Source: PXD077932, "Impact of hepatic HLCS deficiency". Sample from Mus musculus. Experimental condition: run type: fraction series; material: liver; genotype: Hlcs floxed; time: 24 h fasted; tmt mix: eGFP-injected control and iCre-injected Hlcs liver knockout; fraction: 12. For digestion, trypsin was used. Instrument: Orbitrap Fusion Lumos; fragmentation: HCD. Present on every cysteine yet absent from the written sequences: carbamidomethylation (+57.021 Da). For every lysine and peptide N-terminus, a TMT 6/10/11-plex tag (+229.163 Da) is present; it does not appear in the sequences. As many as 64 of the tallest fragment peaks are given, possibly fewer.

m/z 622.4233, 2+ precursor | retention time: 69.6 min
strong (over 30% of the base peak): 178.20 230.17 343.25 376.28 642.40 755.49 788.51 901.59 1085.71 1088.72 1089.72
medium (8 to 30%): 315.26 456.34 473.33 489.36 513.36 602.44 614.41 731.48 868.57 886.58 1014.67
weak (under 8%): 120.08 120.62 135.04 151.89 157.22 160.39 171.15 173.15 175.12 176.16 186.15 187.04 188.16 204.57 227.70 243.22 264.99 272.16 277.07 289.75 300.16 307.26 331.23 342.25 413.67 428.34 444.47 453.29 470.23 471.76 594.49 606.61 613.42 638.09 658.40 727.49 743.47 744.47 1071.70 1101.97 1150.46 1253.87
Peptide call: LLGELLK (low) or IIGELLK (low)
Neutral mass: 1242.832 Da
Identified fragments (first sequence): 376.28 = y1, 489.36 = y2, 602.44 = y3, 731.48 = y4, 788.51 = y5, 901.59 = y6, 343.25 = b1, 456.34 = b2, 513.36 = b3, 642.40 = b4, 755.49 = b5, 868.57 = b6, 315.26 = a1, 428.34 = a2, 614.41 = a4, 727.49 = a5, 613.42 = precursor-18(2+), 300.16 = internal LGE, 230.17 = intact tag